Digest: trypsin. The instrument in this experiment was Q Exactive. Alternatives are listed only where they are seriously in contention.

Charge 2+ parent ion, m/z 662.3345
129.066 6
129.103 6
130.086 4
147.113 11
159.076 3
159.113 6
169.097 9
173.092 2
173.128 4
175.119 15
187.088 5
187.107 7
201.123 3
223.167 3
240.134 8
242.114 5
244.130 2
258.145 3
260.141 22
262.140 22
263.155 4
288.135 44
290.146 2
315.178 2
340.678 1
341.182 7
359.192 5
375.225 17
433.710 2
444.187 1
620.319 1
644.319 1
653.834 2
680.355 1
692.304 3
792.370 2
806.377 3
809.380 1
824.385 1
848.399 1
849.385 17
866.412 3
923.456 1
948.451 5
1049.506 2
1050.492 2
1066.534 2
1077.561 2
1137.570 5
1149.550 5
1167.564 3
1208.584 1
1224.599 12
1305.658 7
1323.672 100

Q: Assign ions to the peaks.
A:
ion	m/z
a2	159.113
b2-H2O	169.097
y1	175.119
b2	187.107
b3-H2O	240.134
b3	258.145
y2	290.146
b4-H2O	341.182
b4	359.192
y7^2+	433.710
b7	644.319
y5	680.355
y6-NH3	792.370
y7-H2O	848.399
y7-NH3	849.385
y7	866.412
y8-NH3	948.451
y9-NH3	1049.506
y9	1066.534
y10	1137.570
b11	1149.550
y11	1224.599
precursor	1323.672

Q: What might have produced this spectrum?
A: VSATVGESFRDR
Assignment confidence: 99%

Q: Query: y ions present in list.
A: y1, y2, y5, y7, y9, y10 and y11.